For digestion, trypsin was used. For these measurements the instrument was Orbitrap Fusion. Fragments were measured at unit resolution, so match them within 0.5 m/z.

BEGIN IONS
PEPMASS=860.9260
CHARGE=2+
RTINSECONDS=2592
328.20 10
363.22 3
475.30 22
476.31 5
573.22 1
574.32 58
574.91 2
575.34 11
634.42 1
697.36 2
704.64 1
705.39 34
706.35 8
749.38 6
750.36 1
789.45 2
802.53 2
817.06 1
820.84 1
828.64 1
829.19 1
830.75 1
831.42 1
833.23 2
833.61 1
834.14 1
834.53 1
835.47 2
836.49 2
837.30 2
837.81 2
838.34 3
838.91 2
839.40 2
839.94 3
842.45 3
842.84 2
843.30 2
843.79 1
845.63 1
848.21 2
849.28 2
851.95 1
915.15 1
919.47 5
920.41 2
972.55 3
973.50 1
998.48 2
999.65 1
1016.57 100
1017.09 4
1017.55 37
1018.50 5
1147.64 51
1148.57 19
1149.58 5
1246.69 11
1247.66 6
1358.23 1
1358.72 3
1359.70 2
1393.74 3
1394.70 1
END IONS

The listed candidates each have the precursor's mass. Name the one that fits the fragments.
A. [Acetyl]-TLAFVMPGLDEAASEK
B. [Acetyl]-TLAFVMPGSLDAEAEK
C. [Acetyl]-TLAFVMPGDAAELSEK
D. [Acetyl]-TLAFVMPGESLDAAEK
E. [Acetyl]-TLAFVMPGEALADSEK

Which one? A, [Acetyl]-TLAFVMPGLDEAASEK. b and y ion matches: 17 for A, 13 for B, 15 for C, 12 for D and 14 for E.

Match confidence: confident
Matched peaks:
| m/z | ion |
|---|---|
| 363.22 | y3 |
| 749.38 | y7 |
| 919.47 | y9 |
| 1016.57 | y10 |
| 1147.64 | y11 |
| 1246.69 | y12 |
| 1393.74 | y13 |
| 328.20 | b3 |
| 475.30 | b4 |
| 574.32 | b5 |
| 705.39 | b6 |
| 972.55 | b9 |
| 1358.72 | b13 |
| 842.45 | b8-NH3 |
| 476.31 | b4 iso1 |
| 706.35 | b6 iso1 |
| 750.36 | y7 iso1 |
| 920.41 | y9 iso1 |
| 973.50 | b9 iso1 |
| 1148.57 | y11 iso1 |
| 1247.66 | y12 iso1 |
| 1359.70 | b13 iso1 |
| 1394.70 | y13 iso1 |